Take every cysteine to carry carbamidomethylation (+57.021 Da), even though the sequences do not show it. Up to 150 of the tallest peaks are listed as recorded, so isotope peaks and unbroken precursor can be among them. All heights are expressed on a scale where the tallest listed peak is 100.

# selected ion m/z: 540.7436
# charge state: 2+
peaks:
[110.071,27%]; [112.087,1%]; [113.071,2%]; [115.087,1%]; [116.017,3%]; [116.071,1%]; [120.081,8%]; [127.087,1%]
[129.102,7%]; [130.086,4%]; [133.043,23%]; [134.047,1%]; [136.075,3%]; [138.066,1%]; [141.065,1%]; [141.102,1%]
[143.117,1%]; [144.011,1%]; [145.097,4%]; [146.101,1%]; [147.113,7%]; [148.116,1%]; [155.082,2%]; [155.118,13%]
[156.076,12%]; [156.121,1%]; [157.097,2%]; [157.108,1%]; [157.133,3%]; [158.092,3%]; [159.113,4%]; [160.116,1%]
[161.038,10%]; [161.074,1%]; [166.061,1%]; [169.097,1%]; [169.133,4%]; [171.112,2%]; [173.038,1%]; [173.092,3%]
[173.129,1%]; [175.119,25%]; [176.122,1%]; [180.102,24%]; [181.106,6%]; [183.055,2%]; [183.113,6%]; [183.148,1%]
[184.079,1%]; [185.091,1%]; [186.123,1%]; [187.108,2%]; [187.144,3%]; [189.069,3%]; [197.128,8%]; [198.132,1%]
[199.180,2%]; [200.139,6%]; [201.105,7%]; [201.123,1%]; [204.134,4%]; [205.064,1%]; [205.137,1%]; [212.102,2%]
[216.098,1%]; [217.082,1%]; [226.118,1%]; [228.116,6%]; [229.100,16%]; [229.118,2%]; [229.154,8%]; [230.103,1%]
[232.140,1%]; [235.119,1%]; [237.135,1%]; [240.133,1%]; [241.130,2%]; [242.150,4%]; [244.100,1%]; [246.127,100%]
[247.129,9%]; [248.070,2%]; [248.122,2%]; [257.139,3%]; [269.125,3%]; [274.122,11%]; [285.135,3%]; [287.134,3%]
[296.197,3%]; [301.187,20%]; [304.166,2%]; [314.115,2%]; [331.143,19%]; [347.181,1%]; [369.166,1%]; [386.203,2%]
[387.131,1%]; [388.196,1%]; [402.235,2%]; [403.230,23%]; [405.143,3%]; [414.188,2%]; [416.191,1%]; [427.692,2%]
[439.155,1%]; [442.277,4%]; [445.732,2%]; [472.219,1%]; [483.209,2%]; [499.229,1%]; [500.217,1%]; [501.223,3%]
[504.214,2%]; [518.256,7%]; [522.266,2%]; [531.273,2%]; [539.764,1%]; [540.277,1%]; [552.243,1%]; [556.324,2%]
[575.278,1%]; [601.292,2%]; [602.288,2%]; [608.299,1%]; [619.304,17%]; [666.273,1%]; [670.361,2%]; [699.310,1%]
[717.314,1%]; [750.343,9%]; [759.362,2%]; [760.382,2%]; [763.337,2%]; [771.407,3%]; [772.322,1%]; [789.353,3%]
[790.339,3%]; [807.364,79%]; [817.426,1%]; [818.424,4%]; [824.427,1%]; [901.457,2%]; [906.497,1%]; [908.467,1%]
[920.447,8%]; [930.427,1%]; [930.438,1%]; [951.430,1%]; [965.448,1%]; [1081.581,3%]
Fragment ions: 246.127: a2; 807.364: y7; 175.119: y1; 133.043: a1; 403.230: y3; 331.143: b3; 619.304: y5; 274.122: b2; 247.129: a2 isotope; 750.343: y6; 920.447: y8; 518.256: y4; 790.339: y7-NH3; 158.092: y1-NH3; 287.134: y2-NH3; 405.143: internal GMTD; 189.069: internal GM; 789.353: y7-H2O; 171.112: internal LG; 386.203: y3-NH3; 601.292: y5-H2O; 229.118: internal VE; 112.087: imm(R-NH3); 161.074: internal GM-CO; 201.123: internal VE-CO; 217.082: internal TD; 176.122: y1 isotope; 157.108: y1-H2O; 143.117: internal LG-CO; 134.047: a1 isotope
Top hit: CLGMTDVER - very high, 99%
Modified residues: only the fixed ones; Elemental formula: C42H73N13O16S2; Monoisotopic mass: 1079.4740 Da; Explained intensity: 49%; Cleavages seen: 7 of 8; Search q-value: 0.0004; Precursor neutral mass: 1079.473 Da; Order taken from the database: V7-E8

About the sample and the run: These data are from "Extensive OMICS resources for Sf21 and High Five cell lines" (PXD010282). Organisms in this study: Spodoptera frugiperda and Trichoplusia ni. The sample was digested using trypsin. Processing: isotope clusters collapsed and converted to charge 1; other peaks left as measured.